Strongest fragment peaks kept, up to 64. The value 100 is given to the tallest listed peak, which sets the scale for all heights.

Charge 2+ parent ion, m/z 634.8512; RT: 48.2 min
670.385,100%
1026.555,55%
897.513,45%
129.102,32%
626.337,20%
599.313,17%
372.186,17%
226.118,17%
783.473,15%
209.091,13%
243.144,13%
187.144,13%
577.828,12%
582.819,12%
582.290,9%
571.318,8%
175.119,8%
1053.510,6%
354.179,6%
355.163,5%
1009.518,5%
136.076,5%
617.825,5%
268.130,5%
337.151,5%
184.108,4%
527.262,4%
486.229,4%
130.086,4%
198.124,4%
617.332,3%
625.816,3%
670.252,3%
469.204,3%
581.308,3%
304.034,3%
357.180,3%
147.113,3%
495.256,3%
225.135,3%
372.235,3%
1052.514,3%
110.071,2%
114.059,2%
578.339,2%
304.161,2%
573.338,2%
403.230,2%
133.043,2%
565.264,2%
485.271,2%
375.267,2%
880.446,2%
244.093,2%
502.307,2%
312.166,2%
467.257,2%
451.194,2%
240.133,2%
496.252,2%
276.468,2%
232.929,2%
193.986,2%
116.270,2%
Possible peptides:
- NKENIPAVVER (high, 99%)
Calculated monoisotopic mass: 1267.6884 Da
Precursor error: -0.5 ppm
Intensity explained: 68%
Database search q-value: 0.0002
Measured neutral mass: 1267.688 Da
Order not shown by the fragments: A7-V8
Peak identities:
y1	175.12
b2-H2O	225.14
b2-NH3	226.12
b2	243.14
internal-EN	244.09
y2	304.16
b3-H2O	354.18
b3-NH3	355.16
b3	372.19
y3	403.23
b4-NH3	469.20
y4-NH3	485.27
b4	486.23
a5	571.32
y5	573.34
y10^2	577.83
b5-H2O	581.31
b5-NH3	582.29
b5	599.31
prec-NH3^2	626.34
y6	670.39
y7	783.47
y8	897.51
y9	1026.56

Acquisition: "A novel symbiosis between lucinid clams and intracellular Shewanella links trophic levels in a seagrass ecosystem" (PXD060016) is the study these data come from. Conditions of this sample: organism: Loripes orbiculatus with symbionts (Candidatus Thiodiazotropha taylori, Shewanella sp.); material: gill tissue; setting: intertidal seagrass sediment. The enzyme used for digestion was trypsin. Tandem mass spectra were obtained on Q Exactive HF by means of HCD fragmentation.